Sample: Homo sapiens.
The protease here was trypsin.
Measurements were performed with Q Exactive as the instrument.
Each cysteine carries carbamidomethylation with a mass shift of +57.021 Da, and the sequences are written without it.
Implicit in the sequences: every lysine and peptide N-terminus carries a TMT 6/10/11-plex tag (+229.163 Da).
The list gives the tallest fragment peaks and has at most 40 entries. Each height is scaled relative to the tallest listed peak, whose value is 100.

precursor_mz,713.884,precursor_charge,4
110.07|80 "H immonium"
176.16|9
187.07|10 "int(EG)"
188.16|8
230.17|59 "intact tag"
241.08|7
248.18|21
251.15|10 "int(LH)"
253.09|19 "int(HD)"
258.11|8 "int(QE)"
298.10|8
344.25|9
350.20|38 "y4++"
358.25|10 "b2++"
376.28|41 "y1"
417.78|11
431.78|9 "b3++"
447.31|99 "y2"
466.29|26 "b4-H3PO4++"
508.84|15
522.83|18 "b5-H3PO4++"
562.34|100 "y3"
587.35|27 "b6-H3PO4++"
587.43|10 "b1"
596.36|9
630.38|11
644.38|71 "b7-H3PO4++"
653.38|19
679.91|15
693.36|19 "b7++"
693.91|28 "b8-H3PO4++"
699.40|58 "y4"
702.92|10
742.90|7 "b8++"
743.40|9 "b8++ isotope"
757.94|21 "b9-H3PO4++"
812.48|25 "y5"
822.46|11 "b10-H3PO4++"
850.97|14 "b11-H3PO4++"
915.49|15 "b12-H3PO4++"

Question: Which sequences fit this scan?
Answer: KQFS[+79.9663]LENVQEGEILHDAK
Probability: 99%

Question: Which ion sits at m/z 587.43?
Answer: What appears at m/z 587.43 is b1, namely the first residue (K), charge 1+.

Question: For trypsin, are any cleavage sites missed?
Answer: 1, located after K1.

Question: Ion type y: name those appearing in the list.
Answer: y1, y2, y3, y4 and y5.

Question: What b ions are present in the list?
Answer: b1, b2, b3, b7 and b8.